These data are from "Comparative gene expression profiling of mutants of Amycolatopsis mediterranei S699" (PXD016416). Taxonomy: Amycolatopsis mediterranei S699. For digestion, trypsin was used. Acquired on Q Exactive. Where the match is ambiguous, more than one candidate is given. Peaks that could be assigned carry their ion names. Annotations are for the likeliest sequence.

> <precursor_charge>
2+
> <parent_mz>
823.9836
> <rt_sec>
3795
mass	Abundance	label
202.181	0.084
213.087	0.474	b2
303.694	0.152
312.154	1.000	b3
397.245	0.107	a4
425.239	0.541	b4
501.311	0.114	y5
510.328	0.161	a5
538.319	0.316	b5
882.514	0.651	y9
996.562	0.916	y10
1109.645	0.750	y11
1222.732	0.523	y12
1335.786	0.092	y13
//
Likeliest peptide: PDVLLLNGPNLGVLGR
Est. probability: 90%
Molecular formula: C74H127N21O21 | Cleavages seen: 7 of 15 | From protein: 3-dehydroquinate dehydratase (aroQ, A0A9R0NR94) | Protein positions: 2-17 | Residues the ladder does not order: P1-D2, G8-L11, G12-R16